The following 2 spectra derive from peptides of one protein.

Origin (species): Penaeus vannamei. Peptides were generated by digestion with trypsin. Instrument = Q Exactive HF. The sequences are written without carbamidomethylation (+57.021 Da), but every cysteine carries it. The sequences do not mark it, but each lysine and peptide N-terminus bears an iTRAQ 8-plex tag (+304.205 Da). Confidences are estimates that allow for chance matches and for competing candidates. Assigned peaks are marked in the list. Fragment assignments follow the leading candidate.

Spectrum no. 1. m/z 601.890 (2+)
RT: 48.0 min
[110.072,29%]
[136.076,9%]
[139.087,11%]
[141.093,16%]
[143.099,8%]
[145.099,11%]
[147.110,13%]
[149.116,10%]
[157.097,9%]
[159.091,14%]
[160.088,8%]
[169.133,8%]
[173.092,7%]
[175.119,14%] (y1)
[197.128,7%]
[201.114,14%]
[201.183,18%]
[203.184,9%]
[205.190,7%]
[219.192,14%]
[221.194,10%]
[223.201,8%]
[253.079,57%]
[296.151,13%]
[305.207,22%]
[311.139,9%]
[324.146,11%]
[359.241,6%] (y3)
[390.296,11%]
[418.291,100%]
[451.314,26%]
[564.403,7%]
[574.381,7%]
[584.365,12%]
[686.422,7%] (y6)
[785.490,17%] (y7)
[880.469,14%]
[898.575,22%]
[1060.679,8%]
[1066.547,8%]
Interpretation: IVVVEALR, probability 0.98

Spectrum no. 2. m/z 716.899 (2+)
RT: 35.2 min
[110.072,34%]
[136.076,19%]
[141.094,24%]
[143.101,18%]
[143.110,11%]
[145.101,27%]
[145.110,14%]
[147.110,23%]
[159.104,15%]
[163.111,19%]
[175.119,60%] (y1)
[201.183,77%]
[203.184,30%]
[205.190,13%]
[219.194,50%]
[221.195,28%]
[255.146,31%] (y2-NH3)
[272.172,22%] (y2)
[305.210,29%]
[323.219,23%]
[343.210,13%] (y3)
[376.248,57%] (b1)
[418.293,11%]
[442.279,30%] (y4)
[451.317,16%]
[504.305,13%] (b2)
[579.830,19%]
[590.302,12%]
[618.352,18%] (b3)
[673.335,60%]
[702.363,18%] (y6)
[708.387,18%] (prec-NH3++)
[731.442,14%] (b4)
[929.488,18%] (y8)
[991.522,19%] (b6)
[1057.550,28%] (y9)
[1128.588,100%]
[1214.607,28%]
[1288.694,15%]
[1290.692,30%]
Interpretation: AQNIMEVAPR, probability 0.99

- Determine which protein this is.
  Coatomer subunit gamma (C7M84_020386, A0A423SC55).

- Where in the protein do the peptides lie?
  IVVVEALR (378-385), AQNIMEVAPR (592-601).

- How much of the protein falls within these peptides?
  Coverage 2% (18/872 residues).